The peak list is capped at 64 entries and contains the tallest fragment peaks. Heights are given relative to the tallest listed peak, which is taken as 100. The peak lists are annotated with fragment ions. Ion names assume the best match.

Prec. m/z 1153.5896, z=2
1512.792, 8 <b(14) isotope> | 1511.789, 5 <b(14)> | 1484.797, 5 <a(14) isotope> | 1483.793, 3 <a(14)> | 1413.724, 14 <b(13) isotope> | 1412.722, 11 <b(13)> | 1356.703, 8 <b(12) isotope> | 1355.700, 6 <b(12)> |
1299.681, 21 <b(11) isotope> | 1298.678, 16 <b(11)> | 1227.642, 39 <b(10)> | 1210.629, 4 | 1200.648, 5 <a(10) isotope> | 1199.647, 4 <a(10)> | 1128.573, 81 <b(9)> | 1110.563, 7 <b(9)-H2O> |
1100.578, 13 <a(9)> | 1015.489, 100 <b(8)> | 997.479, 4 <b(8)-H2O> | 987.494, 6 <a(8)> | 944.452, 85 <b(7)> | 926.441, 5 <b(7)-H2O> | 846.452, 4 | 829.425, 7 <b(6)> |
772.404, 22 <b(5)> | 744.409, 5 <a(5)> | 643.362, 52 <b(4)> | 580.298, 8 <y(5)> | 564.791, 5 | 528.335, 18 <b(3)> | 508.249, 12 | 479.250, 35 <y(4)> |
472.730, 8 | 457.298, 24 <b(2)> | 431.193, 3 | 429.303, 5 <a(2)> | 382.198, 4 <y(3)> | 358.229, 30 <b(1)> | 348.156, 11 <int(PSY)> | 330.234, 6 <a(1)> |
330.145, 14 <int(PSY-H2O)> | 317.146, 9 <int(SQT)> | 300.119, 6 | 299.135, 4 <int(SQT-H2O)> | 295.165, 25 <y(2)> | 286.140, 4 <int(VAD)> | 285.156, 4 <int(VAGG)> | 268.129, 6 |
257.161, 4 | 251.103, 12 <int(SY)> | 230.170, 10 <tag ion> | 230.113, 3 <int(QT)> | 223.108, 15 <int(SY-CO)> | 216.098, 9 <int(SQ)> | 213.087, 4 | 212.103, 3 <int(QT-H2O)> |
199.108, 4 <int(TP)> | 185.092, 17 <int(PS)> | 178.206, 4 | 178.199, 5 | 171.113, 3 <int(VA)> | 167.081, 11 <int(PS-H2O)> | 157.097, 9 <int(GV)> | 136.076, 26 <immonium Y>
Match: [TMT6plex]-QVADEGDALVAGGVSQTPSYL
Confidence: 99%
Lower-ranked matches: nothing close
PTMs: a TMT 6/10/11-plex tag on the N-terminus; Mass error: +0.3 ppm; Explained intensity: 93%; Cleavages seen: 18 of 20; Cleavage: one end was not made by the enzyme

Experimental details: Sampled organism(s): Mus musculus. Sample details: run type: fraction series; material: liver; genotype: Hlcs floxed; time: 24 h fasted; tmt mix: eGFP-injected control and iCre-injected Hlcs liver knockout; fraction: 21. Digested with trypsin. Acquired on Orbitrap Fusion Lumos with HCD.